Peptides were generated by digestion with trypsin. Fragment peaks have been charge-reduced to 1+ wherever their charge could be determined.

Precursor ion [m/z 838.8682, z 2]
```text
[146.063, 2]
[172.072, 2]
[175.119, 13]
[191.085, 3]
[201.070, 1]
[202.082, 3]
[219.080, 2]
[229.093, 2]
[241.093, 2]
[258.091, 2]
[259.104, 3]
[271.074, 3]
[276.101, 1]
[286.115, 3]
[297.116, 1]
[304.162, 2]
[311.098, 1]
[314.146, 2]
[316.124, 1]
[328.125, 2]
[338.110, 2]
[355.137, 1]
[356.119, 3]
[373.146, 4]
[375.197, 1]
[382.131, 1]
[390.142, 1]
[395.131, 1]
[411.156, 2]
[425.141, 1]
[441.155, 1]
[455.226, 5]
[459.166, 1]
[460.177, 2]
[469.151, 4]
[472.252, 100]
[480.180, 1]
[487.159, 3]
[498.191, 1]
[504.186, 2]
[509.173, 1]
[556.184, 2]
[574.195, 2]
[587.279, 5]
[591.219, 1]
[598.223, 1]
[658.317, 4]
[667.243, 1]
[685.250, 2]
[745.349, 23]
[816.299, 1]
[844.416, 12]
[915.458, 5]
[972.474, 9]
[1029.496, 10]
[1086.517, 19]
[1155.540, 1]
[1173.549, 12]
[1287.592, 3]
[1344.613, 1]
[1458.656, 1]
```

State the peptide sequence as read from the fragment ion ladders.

With m/z 838.8682 and charge 2+, the precursor has a neutral mass of 1675.722 Da.

y series, C-terminal end first, starting from the mass of water plus a proton (19.018):
y1 175.119: +156.101 = R
y2 304.162: +129.043 = E
y3 375.197: +71.035 = A
y4 472.252: +97.055 = P
y5 587.279: +115.027 = D
y6 658.317: +71.038 = A
y7 745.349: +87.032 = S
y8 844.416: +99.067 = V
y9 915.458: +71.042 = A
y10 972.474: +57.016 = G
y11 1029.496: +57.022 = G
y12 1086.517: +57.021 = G
y13 1173.549: +87.032 = S
y14 1287.592: +114.043 = N
y15 1344.613: +57.021 = G
y? 1458.656: +114.043 = a mass that would fit N, or G + G
MH+ - last y ion: 218.07 = a gap consistent with A + M(+15.99), or M + S

b ions read from the N-terminal end; the starting point is a proton (1.007):
b2 219.080: +218.073 = a gap consistent with A + M(+15.99), or M + S
b3 276.101: +57.021 = G
b? 390.142: +114.041 = a mass that would fit N, or G + G
b? 504.186: +114.044 = N
b? 591.219: +87.033 = S

Between the cleavages of b 276.101 and y 1344.613, by the precursor mass: 57.02 = G

Combined: [218.073]GGGNSGGGAVSADPAER. These steps give only the mass of each gap.

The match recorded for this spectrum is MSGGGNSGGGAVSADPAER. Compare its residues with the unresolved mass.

218.073 Da is MS, whose residues add up to 218.073.
Calculated mass 1675.722 Da; observed 1675.722 Da.

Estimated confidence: 0.99
Fragment matches: 172.072 is int. GN, 175.119 is y1, 191.085 is a2, 201.070 is b2-18, 202.082 is int. NS, 219.080 is b2, 229.093 is int. GGN, 241.093 is int. GNS-18, 258.091 is b3-18, 259.104 is int. GNS, 276.101 is b3, 286.115 is int. GGGN, 304.162 is y2, 316.124 is int. GGNS, 375.197 is y3, 390.142 is b5, 455.226 is y4-17, 472.252 is y4, 487.159 is b6-17, 504.186 is b6, 574.195 is b7-17, 587.279 is y5, 591.219 is b7, 658.317 is y6, 745.349 is y7, 816.299 is b11-17, 844.416 is y8, 915.458 is y9, 972.474 is y10, 1029.496 is y11, 1086.517 is y12, 1155.540 is y13-18, 1173.549 is y13, 1287.592 is y14, 1344.613 is y15, 1458.656 is y17